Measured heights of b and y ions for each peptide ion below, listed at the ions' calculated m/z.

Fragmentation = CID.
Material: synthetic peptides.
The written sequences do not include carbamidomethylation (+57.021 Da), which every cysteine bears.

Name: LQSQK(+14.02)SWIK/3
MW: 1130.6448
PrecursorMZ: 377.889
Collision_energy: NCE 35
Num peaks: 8
147.113 1 y1
242.150 10 b2
402.242 1 y6^2
436.735 2 b7^2
446.276 100 y3
493.277 1 b8^2
509.788 44 y8^2
533.308 1 y4

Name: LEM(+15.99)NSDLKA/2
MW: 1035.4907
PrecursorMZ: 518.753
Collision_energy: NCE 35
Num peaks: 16
218.150 19 y2
243.134 36 b2
331.234 60 y3
390.169 17 b3
397.689 19 y7^2
446.261 10 y4
462.211 34 y8^2
474.229 27 b8^2
504.212 14 b4
533.293 7 y5
591.244 6 b5
647.336 29 y6
706.271 63 b6
794.371 100 y7
819.355 53 b7
923.414 10 y8

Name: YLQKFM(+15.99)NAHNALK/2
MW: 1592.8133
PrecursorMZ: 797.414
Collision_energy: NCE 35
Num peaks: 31
277.155 9 b2
331.234 5 y3
384.212 5 y7^2
405.213 23 b3
414.210 9 b6^2
445.277 23 y4
457.729 5 y8^2
471.231 5 b7^2
533.308 9 b4
575.279 5 b9^2
582.336 18 y5
595.311 32 y10^2
632.301 18 b10^2
653.373 23 y6
659.340 50 y11^2
667.819 27 b11^2
680.377 27 b5
715.882 18 y12^2
724.361 100 b12^2
767.416 73 y7
827.412 9 b6
914.451 27 y8
941.455 5 b7
1012.492 14 b8
1061.520 82 y9
1149.551 23 b9
1189.615 32 y10
1263.594 9 b10
1317.673 9 y11
1334.631 14 b11
1447.715 5 b12

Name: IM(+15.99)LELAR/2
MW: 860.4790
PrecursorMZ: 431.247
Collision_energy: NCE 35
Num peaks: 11
175.119 1 y1
244.645 1 y4^2
246.156 3 y2
261.127 24 b2
359.240 6 y3
374.211 16 b3
488.283 17 y4
503.253 3 b4
601.367 100 y5
687.375 1 b6
748.402 10 y6

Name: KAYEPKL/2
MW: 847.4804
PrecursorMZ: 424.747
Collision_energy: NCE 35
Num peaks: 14
132.102 14 y1
200.139 10 b2
260.197 10 y2
295.153 5 b5^2
357.250 100 y3
359.200 57 b6^2
360.700 10 y6^2
363.203 10 b3
486.292 2 y4
492.245 71 b4
589.298 24 b5
649.356 31 y5
717.393 33 b6
720.393 74 y6

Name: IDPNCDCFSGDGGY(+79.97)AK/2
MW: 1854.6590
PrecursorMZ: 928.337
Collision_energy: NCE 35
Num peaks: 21
518.201 1 y4
575.223 6 y5
600.245 1 b5
628.718 2 y11^2
690.249 4 y6
715.272 3 b6
747.271 4 y7
765.755 2 y13^2
814.281 100 y14^2
834.303 6 y8
871.795 7 y15^2
875.302 3 b7
981.371 3 y9
1022.371 3 b8
1109.403 2 b9
1141.402 4 y10
1166.424 2 b10
1256.429 5 y11
1281.451 4 b11
1416.460 2 y12
1638.524 1 b14

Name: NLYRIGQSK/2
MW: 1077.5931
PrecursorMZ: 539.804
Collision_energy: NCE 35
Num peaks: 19
228.134 12 b2
234.145 12 y2
344.709 6 y6^2
362.203 4 y3
391.198 9 b3
419.225 18 y4
423.235 3 b7^2
426.240 40 y7^2
466.751 9 b8^2
482.782 66 y8^2
532.309 19 y5
547.299 18 b4
660.383 18 b5
688.410 27 y6
717.404 15 b6
845.463 48 b7
851.473 100 y7
932.495 31 b8
964.557 4 y8

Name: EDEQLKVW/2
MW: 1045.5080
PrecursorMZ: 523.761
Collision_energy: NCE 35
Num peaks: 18
205.097 92 y1
245.077 6 b2
304.166 54 y2
337.205 3 y5^2
372.182 1 b6^2
374.119 6 b3
401.727 6 y6^2
421.716 16 b7^2
432.261 100 y3
459.240 1 y7^2
502.178 25 b4
545.345 41 y4
615.262 22 b5
673.403 15 y5
743.357 15 b6
802.446 10 y6
842.425 71 b7
917.473 4 y7

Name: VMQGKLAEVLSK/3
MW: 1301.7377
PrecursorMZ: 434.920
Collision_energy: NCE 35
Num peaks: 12
231.116 9 b2
347.229 2 y3
359.175 3 b3
364.710 1 b7^2
380.234 1 y7^2
446.297 3 y4
472.792 16 y9^2
536.822 100 y10^2
544.291 1 b5
575.340 3 y5
602.342 15 y11^2
646.377 2 y6

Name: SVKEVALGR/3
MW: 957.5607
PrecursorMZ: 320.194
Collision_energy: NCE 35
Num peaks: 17
173.116 23 y3^2
175.119 2 y1
187.108 10 b2
208.634 15 y4^2
232.140 57 y2
258.169 25 y5^2
272.160 6 b5^2
307.679 54 b6^2
345.224 100 y3
364.221 29 b7^2
386.737 35 y7^2
416.262 15 y4
436.272 2 y8^2
444.245 3 b4
515.330 4 y5
543.314 21 b5
614.351 19 b6

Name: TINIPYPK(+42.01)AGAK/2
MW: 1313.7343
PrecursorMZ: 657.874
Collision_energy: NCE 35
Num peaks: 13
215.139 3 b2
329.182 19 b3
346.208 2 y4
437.245 8 y8^2
442.266 27 b4
550.809 7 y10^2
613.367 4 y6
702.382 2 b6
776.430 2 y7
873.483 100 y8
986.567 4 y9
1100.610 7 y10
1168.636 1 b11